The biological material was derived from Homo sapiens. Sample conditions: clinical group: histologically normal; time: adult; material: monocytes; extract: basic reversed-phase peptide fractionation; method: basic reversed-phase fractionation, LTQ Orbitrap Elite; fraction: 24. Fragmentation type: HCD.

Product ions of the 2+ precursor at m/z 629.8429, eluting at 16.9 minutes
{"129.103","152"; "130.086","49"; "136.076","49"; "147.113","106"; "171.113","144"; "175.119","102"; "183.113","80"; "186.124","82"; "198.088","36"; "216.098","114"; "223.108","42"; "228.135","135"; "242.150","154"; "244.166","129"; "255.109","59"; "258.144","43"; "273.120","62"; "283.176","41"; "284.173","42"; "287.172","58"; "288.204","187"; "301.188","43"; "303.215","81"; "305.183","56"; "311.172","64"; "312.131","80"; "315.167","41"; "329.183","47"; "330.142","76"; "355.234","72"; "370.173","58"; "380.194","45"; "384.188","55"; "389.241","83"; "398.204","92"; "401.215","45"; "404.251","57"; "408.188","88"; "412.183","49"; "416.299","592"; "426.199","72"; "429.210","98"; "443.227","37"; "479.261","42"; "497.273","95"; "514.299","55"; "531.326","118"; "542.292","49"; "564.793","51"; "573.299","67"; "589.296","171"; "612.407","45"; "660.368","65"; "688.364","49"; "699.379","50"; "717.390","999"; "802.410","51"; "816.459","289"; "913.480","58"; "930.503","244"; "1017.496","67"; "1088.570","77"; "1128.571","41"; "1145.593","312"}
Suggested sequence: IGGTNVGEDIRK
Posterior probability: 99%
Modified residues: none | Theoretical neutral mass: 1257.6677 Da | Bond coverage: 11 of 11 | Protein match: Eukaryotic initiation factor 4A-III (EIF4A3, P38919) | Organism: Homo sapiens | Residues whose order the peaks leave open: none
Assigned peaks: 129.103 = y1-H2O, 130.086 = y1-NH3, 147.113 = y1, 171.113 = b2, 198.088 = TN-H2O internal, 216.098 = TN internal, 228.135 = b3, 255.109 = GTN-H2O internal, 273.120 = GTN internal, 301.188 = a4, 303.215 = y2, 311.172 = b4-H2O, 315.167 = TNV internal, 329.183 = b4, 330.142 = GGTN internal, 416.299 = y3, 426.199 = b5-NH3, 443.227 = b5, 514.299 = y4-NH3, 531.326 = y4, 542.292 = b6, 573.299 = y11²⁺, 660.368 = y5, 699.379 = y6-H2O, 717.390 = y6, 816.459 = y7, 913.480 = y8-NH3, 930.503 = y8, 1088.570 = y10, 1128.571 = y11-NH3, 1145.593 = y11